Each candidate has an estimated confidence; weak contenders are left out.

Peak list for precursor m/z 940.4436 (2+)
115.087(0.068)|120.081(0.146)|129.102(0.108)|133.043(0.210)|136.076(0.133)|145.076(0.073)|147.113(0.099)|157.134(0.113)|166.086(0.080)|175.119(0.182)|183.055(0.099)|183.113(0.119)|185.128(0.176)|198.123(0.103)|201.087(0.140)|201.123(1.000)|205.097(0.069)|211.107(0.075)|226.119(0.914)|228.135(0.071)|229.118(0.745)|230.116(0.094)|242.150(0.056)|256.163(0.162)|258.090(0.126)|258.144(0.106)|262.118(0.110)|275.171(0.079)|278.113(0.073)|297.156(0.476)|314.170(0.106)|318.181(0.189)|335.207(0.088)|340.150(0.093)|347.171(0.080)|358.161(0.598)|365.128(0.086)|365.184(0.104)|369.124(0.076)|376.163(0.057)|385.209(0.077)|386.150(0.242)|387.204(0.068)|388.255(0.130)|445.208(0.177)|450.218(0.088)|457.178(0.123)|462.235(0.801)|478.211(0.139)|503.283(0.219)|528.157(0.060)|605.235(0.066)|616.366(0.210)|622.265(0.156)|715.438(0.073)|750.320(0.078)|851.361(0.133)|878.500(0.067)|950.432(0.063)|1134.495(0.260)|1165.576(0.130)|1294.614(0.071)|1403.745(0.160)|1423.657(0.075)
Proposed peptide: DIEVEEGDDYVLDLQK
Conf.: 99%
Calculated monoisotopic mass: 1878.8735 Da | Mass error: -0.4 ppm | Share of listed intensity explained: 36% | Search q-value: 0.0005 | Neutral mass: 1878.873 Da | Order not shown by the fragments: D1-I2, G7-D9
Annotated peaks:
115.087(0.068) (?)|120.081(0.146) (?)|129.102(0.108) (y1-H2O)|133.043(0.210) (?)|136.076(0.133) (imm Y)|145.076(0.073) (?)|147.113(0.099) (y1)|157.134(0.113) (?)|166.086(0.080) (?)|175.119(0.182) (?)|183.055(0.099) (?)|183.113(0.119) (?)|185.128(0.176) (?)|198.123(0.103) (?)|201.087(0.140) (?)|201.123(1.000) (a2)|205.097(0.069) (?)|211.107(0.075) (b2-H2O)|226.119(0.914) (?)|228.135(0.071) (?)|229.118(0.745) (b2)|230.116(0.094) (?)|242.150(0.056) (?)|256.163(0.162) (?)|258.090(0.126) (?)|258.144(0.106) (y2-NH3)|262.118(0.110) (?)|275.171(0.079) (y2)|278.113(0.073) (?)|297.156(0.476) (?)|314.170(0.106) (?)|318.181(0.189) (?)|335.207(0.088) (?)|340.150(0.093) (b3-H2O)|347.171(0.080) (?)|358.161(0.598) (b3)|365.128(0.086) (?)|365.184(0.104) (?)|369.124(0.076) (?)|376.163(0.057) (?)|385.209(0.077) (?)|386.150(0.242) (?)|387.204(0.068) (?)|388.255(0.130) (y3)|445.208(0.177) (?)|450.218(0.088) (?)|457.178(0.123) (?)|462.235(0.801) (?)|478.211(0.139) (?)|503.283(0.219) (y4)|528.157(0.060) (?)|605.235(0.066) (?)|616.366(0.210) (y5)|622.265(0.156) (?)|715.438(0.073) (y6)|750.320(0.078) (?)|851.361(0.133) (?)|878.500(0.067) (y7)|950.432(0.063) (?)|1134.495(0.260) (?)|1165.576(0.130) (y10)|1294.614(0.071) (y11)|1403.745(0.160) (?)|1423.657(0.075) (y12)

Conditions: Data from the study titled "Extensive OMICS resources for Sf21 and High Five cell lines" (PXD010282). The study covers Spodoptera frugiperda and Trichoplusia ni. Sample details: strain: Sf21; material: cells; extract: tryptic peptides, high pH reversed-phase prefractionated; method: MaxQuant Andromeda peak list, HCD FTMS. The digest was prepared with trypsin. Fragment m/z values are singly charged equivalents where a charge could be assigned, and as recorded otherwise.